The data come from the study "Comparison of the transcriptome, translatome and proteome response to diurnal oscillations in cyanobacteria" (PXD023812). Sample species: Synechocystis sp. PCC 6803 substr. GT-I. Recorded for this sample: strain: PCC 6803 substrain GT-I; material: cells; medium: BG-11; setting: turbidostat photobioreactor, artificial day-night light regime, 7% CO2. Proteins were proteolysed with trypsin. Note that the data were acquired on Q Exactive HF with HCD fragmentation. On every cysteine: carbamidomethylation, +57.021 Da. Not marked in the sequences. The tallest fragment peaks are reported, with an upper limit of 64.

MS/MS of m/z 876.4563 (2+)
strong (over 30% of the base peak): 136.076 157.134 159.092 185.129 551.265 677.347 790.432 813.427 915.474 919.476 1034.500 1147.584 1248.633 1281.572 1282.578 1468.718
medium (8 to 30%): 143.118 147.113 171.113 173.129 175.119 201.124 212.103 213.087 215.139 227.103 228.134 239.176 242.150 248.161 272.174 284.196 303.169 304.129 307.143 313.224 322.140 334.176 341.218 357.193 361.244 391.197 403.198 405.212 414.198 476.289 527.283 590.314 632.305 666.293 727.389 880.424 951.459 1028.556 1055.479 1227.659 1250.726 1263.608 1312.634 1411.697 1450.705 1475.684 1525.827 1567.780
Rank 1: LAVGYTLN[+0.9840]EISNDITK
Probability: 0.99
Close rivals: none in contention
Formula: C77H126N18O28; Monoisotopic mass: 1750.8989 Da; Precursor mass error: -0.5 ppm; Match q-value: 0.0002; Organism: Synechocystis sp.; Precursor neutral mass: 1750.898 Da
Explained peaks: 1034.500 is y9; 1248.633 is y11; 185.129 is b2; 1468.718 is y13; 1147.584 is y10; 677.347 is y6; 157.134 is a2; 136.076 is Imm-Y; 919.476 is y8; 790.432 is y7; 248.161 is y2; 1411.697 is y12; 228.134 is internal AVG; 341.218 is b4; 147.113 is y1; 1567.780 is y14; 284.196 is b3; 590.314 is y5; 173.129 is internal IS-CO; 201.124 is internal IS; 361.244 is y3; 143.118 is internal AV-CO; 171.113 is internal AV; 322.140 is internal GYT; 215.139 is internal TL; 1450.705 is y13-H2O; 304.129 is internal GYT-H2O; 313.224 is a4; 391.197 is internal AVGY